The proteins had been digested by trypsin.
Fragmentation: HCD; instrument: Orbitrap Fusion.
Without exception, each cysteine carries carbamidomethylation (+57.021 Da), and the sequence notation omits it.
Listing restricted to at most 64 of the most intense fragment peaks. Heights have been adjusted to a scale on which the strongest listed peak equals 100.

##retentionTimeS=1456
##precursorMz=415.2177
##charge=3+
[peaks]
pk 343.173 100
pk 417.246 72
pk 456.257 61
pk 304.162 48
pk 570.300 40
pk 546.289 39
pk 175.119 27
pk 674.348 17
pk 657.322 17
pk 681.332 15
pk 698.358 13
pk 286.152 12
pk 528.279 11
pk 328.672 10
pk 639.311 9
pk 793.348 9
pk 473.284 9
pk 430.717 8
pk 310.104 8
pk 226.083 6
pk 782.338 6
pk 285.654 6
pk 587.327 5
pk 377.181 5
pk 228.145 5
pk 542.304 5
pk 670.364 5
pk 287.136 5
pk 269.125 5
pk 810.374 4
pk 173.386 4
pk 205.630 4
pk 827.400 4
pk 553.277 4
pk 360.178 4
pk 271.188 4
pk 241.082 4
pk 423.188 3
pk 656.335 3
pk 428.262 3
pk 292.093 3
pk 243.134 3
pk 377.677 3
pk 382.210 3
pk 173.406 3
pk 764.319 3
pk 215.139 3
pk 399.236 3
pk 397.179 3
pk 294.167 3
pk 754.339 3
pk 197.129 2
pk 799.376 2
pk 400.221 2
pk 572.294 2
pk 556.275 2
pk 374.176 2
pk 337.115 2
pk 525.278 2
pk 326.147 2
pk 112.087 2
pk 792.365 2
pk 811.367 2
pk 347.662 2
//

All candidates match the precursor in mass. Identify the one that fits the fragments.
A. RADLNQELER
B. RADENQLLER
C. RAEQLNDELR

Choice A (RADLNQELER). Count of matched b and y ions: 12 for A, 6 for B and 4 for C.

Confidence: very strong, 99%
Peak annotations: 112.09: immonium R-NH3 | 175.12: y1 | 215.14: int. EL-CO | 228.15: b2 | 243.13: int. EL | 285.65: b5²⁺ | 286.15: y2-H2O | 287.14: y2-NH3 | 304.16: y2 | 326.15: b3-NH3 | 328.67: y5-H2O²⁺ | 343.17: b3 | 399.24: y3-H2O | 400.22: y3-NH3 | 417.25: y3 | 428.26: a4 | 456.26: b4 | 528.28: y4-H2O | 542.30: a5 | 546.29: y4 | 553.28: b5-NH3 | 570.30: b5 | 656.34: y5-H2O | 657.32: y5-NH3 | 670.36: a6 | 674.35: y5 | 681.33: b6-NH3 | 698.36: b6 | 810.37: b7-NH3 | 827.40: b7